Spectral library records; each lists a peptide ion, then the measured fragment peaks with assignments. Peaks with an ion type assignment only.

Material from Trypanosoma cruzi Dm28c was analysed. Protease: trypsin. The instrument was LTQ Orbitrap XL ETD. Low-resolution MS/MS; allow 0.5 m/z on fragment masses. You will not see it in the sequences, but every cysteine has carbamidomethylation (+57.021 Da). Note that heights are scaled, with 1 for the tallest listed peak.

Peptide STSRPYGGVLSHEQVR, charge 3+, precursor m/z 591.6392
334.77	0.428 <y5++>
378.35	0.246 <y6++>
402.29	0.247 <y3>
403.33	0.089 <y3 isotope>
453.44	0.213 <b9++>
509.74	0.096 <b10++>
531.30	0.703 <y4>
532.27	0.303 <y4 isotope>
541.50	0.125 <y10++>
668.34	0.640 <y5>
669.35	0.296 <y5 isotope>
671.57	0.188 <y12++>
686.50	0.182 <b13++>
737.36	0.140 <y6-H2O>
738.41	0.086 <y6-H2O isotope>
750.48	0.201 <b14++>
755.39	1.000 <y6>
756.40	0.357 <y6 isotope>
793.09	0.179 <y14++>
806.38	0.342 <b8>
807.43	0.147 <b8 isotope>
868.45	0.264 <y7>
869.53	0.124 <y7 isotope>
905.45	0.634 <b9>
906.45	0.305 <b9 isotope>
1018.53	0.201 <b10>
1019.55	0.092 <b10 isotope>
ID confidence: 99%

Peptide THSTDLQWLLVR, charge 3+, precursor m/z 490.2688
274.14	0.241 <y2>
319.25	0.102 <b6-H2O++>
328.11	0.145 <b6++>
343.75	0.357 <y5++>
383.24	0.257 <b7-H2O++>
387.26	0.955 <y3>
388.23	0.161 <y3 isotope>
392.26	0.437 <b7++>
407.57	0.118 <y6++>
500.32	0.611 <y4>
501.32	0.105 <y4 isotope>
524.23	0.073 <b5-H2O>
541.89	1.000 <b9++>
598.48	0.332 <b10++>
647.92	0.097 <b11++>
655.26	0.245 <b6>
656.28	0.070 <b6 isotope>
686.42	0.757 <y5>
687.41	0.285 <y5 isotope>
783.32	0.426 <b7>
784.30	0.116 <b7 isotope>
969.49	0.110 <b8>
ID confidence: 99%

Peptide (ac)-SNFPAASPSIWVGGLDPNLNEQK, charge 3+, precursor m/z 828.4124
363.27	0.071 <a3>
391.16	0.085 <b3>
518.41	0.024 <y4>
842.57	0.082 <y7>
843.52	0.038 <y7 isotope>
884.13	0.066 <y16++>
957.56	0.125 <y8>
958.43	0.024 <y8 isotope>
998.64	0.022 <y19++>
1047.32	1.000 <y20++>
1184.69	0.030 <y11>
ID confidence: 99%

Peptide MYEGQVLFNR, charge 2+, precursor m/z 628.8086
267.09	0.444 <a2>
289.15	0.178 <y2>
295.11	0.210 <b2>
424.13	0.237 <b3>
436.22	0.821 <y3>
437.26	0.207 <y3 isotope>
549.33	1.000 <y4>
550.33	0.237 <y4 isotope>
563.51	0.229 <y9++>
591.25	0.106 <b5-H2O>
648.35	0.572 <y5>
649.37	0.279 <y5 isotope>
708.23	0.321 <b6>
709.28	0.113 <b6 isotope>
776.48	0.265 <y6>
777.46	0.125 <y6 isotope>
821.34	0.312 <b7>
822.33	0.122 <b7 isotope>
833.48	0.762 <y7>
834.43	0.344 <y7 isotope>
962.48	0.804 <y8>
963.48	0.453 <y8 isotope>
968.53	0.118 <b8>
ID confidence: 99%

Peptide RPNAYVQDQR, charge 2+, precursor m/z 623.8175
285.16	0.047 <y2-H2O>
286.22	0.082 <y2-NH3>
303.14	0.746 <y2>
439.41	0.046 <b4>
701.37	0.048 <b6>
829.48	0.059 <b7>
926.40	0.081 <b8-H2O>
927.44	0.180 <b8-NH3>
928.39	0.047 <b8-NH3 isotope>
944.43	1.000 <b8>
945.45	0.400 <b8 isotope>
976.48	0.056 <y8-NH3>
1090.53	0.050 <y9>
ID confidence: 98%